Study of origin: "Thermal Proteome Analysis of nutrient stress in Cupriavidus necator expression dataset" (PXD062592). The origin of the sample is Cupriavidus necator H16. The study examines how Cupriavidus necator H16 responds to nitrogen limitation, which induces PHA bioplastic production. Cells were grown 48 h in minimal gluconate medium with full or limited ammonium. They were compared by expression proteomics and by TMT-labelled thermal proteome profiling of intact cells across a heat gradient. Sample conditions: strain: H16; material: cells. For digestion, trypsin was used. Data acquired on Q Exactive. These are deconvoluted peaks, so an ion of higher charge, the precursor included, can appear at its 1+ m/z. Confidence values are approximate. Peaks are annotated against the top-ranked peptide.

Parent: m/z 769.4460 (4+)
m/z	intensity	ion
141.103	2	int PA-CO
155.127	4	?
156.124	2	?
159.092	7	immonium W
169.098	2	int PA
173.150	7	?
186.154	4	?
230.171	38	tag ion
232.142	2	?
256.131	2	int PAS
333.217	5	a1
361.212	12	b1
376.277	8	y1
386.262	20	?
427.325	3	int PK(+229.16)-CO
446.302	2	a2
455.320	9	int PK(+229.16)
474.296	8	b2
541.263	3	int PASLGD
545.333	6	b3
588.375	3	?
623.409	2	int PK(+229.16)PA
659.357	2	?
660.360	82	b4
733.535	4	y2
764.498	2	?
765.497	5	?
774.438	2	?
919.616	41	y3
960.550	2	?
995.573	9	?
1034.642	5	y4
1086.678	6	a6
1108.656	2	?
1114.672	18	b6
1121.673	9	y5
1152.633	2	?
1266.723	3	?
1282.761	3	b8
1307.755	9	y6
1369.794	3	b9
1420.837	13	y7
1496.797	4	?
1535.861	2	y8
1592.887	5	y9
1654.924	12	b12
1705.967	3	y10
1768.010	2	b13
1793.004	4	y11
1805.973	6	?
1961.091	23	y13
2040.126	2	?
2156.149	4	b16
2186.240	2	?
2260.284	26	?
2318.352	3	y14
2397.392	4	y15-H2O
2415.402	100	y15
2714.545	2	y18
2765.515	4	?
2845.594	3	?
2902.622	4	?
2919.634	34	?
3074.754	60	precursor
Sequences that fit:
1. (+229.16)-MLADPK(+229.16)PASLGDIWSDWK(+229.16)K(+229.16): secure
Modified residues: a TMT 6/10/11-plex tag on the N-terminus, a TMT 6/10/11-plex tag on K6, a TMT 6/10/11-plex tag on K18 and a TMT 6/10/11-plex tag on K19; Chemical formula: C131[13C]16H232N28[15N]4O36S; Calculated monoisotopic mass: 3073.7446 Da; Precursor error: +3.3 ppm; Explained intensity: 77%; Bonds covered: 17 of 18; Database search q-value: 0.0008; Protein match: Hypothetical lipoprotein (H16_B2304, Q0JYT8); Position in protein: 46-64; Measured neutral mass: 3073.755 Da